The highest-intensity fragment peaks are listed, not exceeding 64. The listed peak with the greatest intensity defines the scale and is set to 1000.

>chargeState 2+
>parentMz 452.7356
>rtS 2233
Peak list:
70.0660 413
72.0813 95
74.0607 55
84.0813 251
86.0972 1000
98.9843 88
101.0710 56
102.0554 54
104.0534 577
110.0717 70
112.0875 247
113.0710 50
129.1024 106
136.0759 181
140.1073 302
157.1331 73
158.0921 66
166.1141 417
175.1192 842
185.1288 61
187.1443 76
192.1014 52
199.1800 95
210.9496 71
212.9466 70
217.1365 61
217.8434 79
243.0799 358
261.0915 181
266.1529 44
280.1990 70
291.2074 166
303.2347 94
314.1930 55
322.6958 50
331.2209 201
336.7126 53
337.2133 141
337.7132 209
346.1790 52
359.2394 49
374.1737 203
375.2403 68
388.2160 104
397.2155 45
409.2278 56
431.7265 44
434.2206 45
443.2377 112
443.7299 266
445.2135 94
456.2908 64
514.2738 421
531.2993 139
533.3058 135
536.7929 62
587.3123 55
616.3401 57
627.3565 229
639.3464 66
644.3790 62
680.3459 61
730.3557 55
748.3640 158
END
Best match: (+42.01)-SMLAERR (0.99)
PTMs: acetylation on the N-terminus
Precursor error: -3.3 ppm
Backbone bonds with an ion: 6 of 6
Species: Homo sapiens
Precursor neutral mass: 903.457 Da
Residues the ladder does not order: none
Ions assigned: 86.0972 = imm. L/I, 175.1192 = y1, 104.0534 = imm. M, 514.2738 = y4-NH3, 243.0799 = b2-H2O, 443.7299 = parent-H2O(2+), 112.0875 = imm. R-NH3, 627.3565 = y5-NH3, 374.1737 = b3, 331.2209 = y2, 261.0915 = b2, 531.2993 = y4, 443.2377 = y3-NH3, 388.2160 = y6(2+), 445.2135 = b4, 157.1331 = int(LA-CO), 158.0921 = y1-NH3, 644.3790 = y5, 185.1288 = int(LA), 314.1930 = y2-NH3, 730.3557 = b6, 102.0554 = a1, 346.1790 = a3, 322.6958 = y5(2+), 266.1529 = y4(2+)

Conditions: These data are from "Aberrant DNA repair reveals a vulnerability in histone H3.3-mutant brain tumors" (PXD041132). The sample originates from Homo sapiens. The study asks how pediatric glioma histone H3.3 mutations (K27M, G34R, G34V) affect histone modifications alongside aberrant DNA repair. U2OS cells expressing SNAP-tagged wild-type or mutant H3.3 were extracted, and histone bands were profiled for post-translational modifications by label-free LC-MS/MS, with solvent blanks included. The sample: strain: U2OS; material: cells (histone gel bands from total extract). Peptides were generated by digestion with trypsin. Peptides were fragmented with HCD and the spectra were recorded on Q Exactive HF.